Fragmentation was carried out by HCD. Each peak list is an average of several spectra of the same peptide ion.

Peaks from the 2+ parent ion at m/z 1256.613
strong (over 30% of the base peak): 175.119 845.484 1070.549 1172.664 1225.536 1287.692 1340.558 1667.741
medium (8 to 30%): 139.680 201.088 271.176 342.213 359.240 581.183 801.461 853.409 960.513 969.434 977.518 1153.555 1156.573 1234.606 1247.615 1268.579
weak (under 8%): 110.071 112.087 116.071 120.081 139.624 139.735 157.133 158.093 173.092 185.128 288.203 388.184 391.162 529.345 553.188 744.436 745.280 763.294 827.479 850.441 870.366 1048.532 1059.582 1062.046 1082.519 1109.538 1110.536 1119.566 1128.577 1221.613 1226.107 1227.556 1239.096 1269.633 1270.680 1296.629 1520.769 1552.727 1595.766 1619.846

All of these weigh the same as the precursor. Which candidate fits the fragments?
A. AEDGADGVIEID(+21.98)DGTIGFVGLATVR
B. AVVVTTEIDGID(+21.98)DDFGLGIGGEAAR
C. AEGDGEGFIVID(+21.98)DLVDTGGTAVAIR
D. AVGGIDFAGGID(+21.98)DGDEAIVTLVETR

(C)
b and y ions matched in the spectrum: 5 for A, 1 for B, 19 for C and 1 for D.

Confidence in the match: high, 99%
Marked peaks: 112.09 -> imm. R-NH3; 120.08 -> imm. F; 157.13 -> int(AI-CO); 158.09 -> y1-NH3; 173.09 -> a2; 175.12 -> y1; 185.13 -> int(AI); 201.09 -> b2; 271.18 -> y2-NH3; 288.20 -> y2; 342.21 -> y3-NH3; 359.24 -> y3; 391.16 -> int(GEGF); 529.35 -> y5; 744.44 -> y8; 745.28 -> b8-H2O; 763.29 -> b8; 827.48 -> y9-H2O; 845.48 -> y9; 960.51 -> y10; 977.52 -> y19(2+); 1059.58 -> y11; 1062.05 -> y21-NH3(2+); 1070.55 -> y21(2+); 1156.57 -> y23(2+); 1172.66 -> y12; 1225.54 -> b12; 1247.62 -> parent-H2O(2+); 1287.69 -> y13; 1340.56 -> b13; 1520.77 -> y15-NH3; 1552.73 -> b15; 1667.74 -> b16